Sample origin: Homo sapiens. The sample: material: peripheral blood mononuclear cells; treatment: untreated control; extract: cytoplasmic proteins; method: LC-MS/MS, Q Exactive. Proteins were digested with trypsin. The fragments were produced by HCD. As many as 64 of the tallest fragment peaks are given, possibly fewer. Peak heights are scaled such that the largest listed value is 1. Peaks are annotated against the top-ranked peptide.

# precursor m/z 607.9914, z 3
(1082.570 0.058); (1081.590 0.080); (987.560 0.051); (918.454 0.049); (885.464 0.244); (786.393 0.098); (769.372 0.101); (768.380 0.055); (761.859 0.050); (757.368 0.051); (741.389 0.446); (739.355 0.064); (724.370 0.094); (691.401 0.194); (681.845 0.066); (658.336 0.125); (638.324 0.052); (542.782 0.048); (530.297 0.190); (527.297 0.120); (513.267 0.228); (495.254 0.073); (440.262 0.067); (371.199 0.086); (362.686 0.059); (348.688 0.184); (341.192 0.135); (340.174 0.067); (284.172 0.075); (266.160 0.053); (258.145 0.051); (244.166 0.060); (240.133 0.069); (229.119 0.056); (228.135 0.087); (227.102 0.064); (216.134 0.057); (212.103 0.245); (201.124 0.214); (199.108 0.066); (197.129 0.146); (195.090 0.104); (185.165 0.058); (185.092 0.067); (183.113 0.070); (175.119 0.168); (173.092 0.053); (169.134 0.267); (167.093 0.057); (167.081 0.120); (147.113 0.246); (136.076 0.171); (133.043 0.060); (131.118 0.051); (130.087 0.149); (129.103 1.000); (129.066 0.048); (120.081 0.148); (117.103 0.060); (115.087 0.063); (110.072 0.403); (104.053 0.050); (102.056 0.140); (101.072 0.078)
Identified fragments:
- 147.113: y1 +K
- 284.172: y2 +H
- 341.192: y3 +G
- 440.262: y4 +V
- 527.297: y5 +S
- 658.336: y6 +M
- 786.393: y7 +Q
- 885.464: y8 +V
- 1081.590: y10 +PV
- 530.297: b5
- 741.389: b7 +PN
- 371.199: b7 2+
- 129.103: y1-H2O
- 130.087: y1-NH3
- 266.160: y2-H2O
- 768.380: y7-H2O
- 769.372: y7-NH3
- 513.267: b5-NH3
- 724.370: b7-NH3
- 362.686: b7-NH3 2+
- 101.072: imm. Q
- 104.053: imm. M
- 110.072: imm. H
Interpretation: KISSNPNPVVQMSVGHK
Posterior probability: 99%
Chemical formula: C78H132N24O24S
Bonds covered: 10 of 16
Protein: Extended synaptotagmin-2 (ESYT2, A0FGR8)
Measured neutral mass: 1820.952 Da
Order not fixed by the main ion series: K1-N5, P6-N7, P8-V9